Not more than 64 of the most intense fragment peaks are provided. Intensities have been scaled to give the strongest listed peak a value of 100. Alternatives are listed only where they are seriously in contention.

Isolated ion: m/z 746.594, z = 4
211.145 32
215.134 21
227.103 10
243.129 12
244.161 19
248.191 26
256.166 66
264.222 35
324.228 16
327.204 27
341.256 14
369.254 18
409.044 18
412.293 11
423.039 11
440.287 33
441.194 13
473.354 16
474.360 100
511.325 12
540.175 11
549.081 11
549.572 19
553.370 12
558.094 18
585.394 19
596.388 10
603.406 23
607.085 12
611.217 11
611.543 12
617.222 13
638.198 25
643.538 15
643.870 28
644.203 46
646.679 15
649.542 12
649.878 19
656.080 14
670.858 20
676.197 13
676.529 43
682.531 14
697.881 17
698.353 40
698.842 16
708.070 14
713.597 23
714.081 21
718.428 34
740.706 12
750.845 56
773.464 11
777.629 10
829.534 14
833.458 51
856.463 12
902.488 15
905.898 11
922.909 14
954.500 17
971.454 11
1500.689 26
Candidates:
- LAALALASSENSS(ph)STPEEC(cam)EEMSEK(+4)PK(+4) | very low
- LAALALASSENS(ph)SSTPEEC(cam)EEMSEK(+4)PK(+4) | very low
- LAALALASSENSSST(ph)PEEC(cam)EEMSEK(+4)PK(+4) | very low
- LAALALASSENSSS(ph)TPEEC(cam)EEMSEK(+4)PK(+4) | very low
Positional isomers that this scan does not fully resolve.
Fragment matches for the leading candidate: 248.191 = y2, 596.388 = y5, 856.463 = y7, 1500.689 = y12, 750.845 = y12++, 256.166 = b3, 369.254 = b4, 440.287 = b5, 553.370 = b6, 922.909 = y16-H3PO4++, 341.256 = a4, 412.293 = a5

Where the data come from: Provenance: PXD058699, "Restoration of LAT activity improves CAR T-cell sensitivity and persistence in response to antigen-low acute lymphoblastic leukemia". Sample source (organism): Homo sapiens. Sample conditions: strain: Jurkat (CD22BBz CAR clone) co-incubated with NALM6; material: cells; time: 15 min co-incubation; extract: phosphopeptides (TiO2 and Fe-NTA enrichment); fraction: high pH fraction 11. The digestion used trypsin. How were the spectra acquired? On Q Exactive HF-X, using HCD.